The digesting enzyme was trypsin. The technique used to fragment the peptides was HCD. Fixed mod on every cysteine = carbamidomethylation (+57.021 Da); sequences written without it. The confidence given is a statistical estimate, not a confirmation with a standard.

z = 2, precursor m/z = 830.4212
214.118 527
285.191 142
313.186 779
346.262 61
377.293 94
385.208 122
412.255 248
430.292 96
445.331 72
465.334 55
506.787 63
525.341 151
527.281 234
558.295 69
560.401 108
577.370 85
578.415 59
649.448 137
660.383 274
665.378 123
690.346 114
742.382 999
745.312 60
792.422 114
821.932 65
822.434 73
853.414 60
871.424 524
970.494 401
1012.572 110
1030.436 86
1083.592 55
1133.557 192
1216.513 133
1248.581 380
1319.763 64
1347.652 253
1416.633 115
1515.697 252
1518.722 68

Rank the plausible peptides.
  (+43.01)-VAVVDYVEPSPQGTR (confidence 99%)

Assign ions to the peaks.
{"y5": 558.295, "y7": 742.382, "y8": 871.424, "y9": 970.494, "y10": 1133.557, "y11": 1248.581, "y12": 1347.652, "b2": 214.118, "b3": 313.186, "b4": 412.255, "b5": 527.281, "b6": 690.346, "y8-H2O": 853.414, "a3": 285.191, "int AVVD": 385.208}

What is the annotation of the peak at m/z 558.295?
For m/z 558.295, the assignment is y5: the last 5 residues (PQGTR), charge 1+.